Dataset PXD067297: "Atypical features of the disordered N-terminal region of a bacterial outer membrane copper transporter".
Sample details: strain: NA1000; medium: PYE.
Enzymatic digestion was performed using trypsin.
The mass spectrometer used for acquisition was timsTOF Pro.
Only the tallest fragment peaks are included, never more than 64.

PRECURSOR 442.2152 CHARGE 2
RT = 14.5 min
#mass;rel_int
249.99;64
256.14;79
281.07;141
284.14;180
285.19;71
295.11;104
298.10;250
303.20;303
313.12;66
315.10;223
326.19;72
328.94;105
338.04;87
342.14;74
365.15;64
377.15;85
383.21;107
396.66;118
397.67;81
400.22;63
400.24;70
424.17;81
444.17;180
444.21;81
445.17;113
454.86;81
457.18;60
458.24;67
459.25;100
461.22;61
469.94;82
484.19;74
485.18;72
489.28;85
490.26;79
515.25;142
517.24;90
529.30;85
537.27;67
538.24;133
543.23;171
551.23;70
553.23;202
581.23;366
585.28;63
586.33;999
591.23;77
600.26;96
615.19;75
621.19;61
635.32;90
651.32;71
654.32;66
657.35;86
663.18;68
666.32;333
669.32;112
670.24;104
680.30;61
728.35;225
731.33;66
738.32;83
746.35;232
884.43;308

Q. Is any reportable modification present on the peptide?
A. Yes, namely carbamidomethylation on C2.

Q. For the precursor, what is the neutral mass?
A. 882.416 Da, found by subtracting 1.00728 from the m/z and multiplying the difference by 2.

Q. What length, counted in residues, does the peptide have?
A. Peptide length = 7 residues.

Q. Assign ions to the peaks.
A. 303.20: y3 +VGK, 489.28: y4 +W, 586.33: y5 +P, 746.35: y6 +C(cam), 298.10: b2 +HC(cam), 581.23: b4 +PW, 680.30: b5 +V, 285.19: y3-H2O, 553.23: a4, 383.21: int(PWV), 444.17: int(C(cam)PW), 543.23: int(C(cam)PWV)

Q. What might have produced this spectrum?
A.
  HC(cam)PWVGK	secure

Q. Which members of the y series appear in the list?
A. y3, y4, y5 and y6.

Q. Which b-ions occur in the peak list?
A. b2, b4 and b5.